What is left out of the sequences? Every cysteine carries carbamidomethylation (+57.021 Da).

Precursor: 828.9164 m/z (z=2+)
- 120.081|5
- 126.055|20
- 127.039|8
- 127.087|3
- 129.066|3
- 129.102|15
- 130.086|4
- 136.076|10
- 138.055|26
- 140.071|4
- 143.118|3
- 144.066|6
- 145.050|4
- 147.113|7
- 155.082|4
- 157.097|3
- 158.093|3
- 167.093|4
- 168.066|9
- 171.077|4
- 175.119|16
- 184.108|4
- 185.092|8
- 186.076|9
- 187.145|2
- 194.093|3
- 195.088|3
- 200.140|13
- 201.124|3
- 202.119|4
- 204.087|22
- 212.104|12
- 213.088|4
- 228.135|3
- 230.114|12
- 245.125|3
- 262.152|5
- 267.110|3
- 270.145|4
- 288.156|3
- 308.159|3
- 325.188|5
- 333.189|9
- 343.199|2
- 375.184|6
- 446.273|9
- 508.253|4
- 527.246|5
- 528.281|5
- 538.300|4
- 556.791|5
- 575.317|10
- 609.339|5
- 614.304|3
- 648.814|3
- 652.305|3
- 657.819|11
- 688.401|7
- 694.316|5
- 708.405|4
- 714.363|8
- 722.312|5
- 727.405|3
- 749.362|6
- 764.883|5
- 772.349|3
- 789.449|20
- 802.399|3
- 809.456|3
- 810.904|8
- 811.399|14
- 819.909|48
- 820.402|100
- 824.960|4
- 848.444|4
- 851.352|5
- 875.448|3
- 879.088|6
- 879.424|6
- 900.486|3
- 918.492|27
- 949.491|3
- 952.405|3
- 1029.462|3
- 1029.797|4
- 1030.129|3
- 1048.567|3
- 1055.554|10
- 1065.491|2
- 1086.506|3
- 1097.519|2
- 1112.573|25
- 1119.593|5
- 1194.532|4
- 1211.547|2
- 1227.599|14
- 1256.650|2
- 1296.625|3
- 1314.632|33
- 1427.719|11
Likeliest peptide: QTISDGHETIEIASR (near certain)
Modified residues: none
Theoretical neutral mass: 1655.8115 Da
Error: +4.1 ppm
Matched intensity: 58%
Bond coverage: 14 of 14
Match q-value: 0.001
Assigned peaks: 158.09 -> y1-17 | 167.09 -> int(GH-28) | 175.12 -> y1 | 195.09 -> int(GH) | 201.12 -> int(IS) | 202.12 -> a2 | 212.10 -> b2-18 | 213.09 -> b2-17 | 230.11 -> b2 | 245.13 -> y2-17 | 262.15 -> y2 | 267.11 -> int(HE) | 325.19 -> b3-18 | 333.19 -> y3 | 343.20 -> b3 | 446.27 -> y4 | 527.25 -> b5-18 | 528.28 -> y9^2+ | 556.79 -> y10^2+ | 575.32 -> y5 | 614.30 -> y11^2+ | 648.81 -> y12-18^2+ | 657.82 -> y12^2+ | 688.40 -> y6 | 714.36 -> y13^2+ | 722.31 -> b7-17 | 764.88 -> y14^2+ | 789.45 -> y7 | 819.91 -> precursor-18^2+ | 820.40 -> precursor-17^2+ | 851.35 -> b8-17 | 900.49 -> y8-18 | 918.49 -> y8 | 952.41 -> b9-17 | 1055.55 -> y9 | 1065.49 -> b10-17 | 1112.57 -> y10 | 1194.53 -> b11-17 | 1227.60 -> y11 | 1296.63 -> y12-18 | 1314.63 -> y12 | 1427.72 -> y13

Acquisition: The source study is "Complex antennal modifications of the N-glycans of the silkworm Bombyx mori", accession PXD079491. The sample was prepared from Bombyx mori. The study characterises the N-glycome and N-glycoproteome of the silkworm Bombyx mori larvae and pupae, including virus-susceptible and virus-resistant strains, and finds glucuronylated and phosphorylcholine-modified glycans. The deposited run is a HILIC-enriched tryptic glycopeptide sample used to identify which proteins carry these glycans. Sample details: extract: HILIC glycopeptide enrichment, trypsin in-solution digest. The protease here was trypsin. Acquisition details: instrument Q Exactive HF, fragmentation HCD.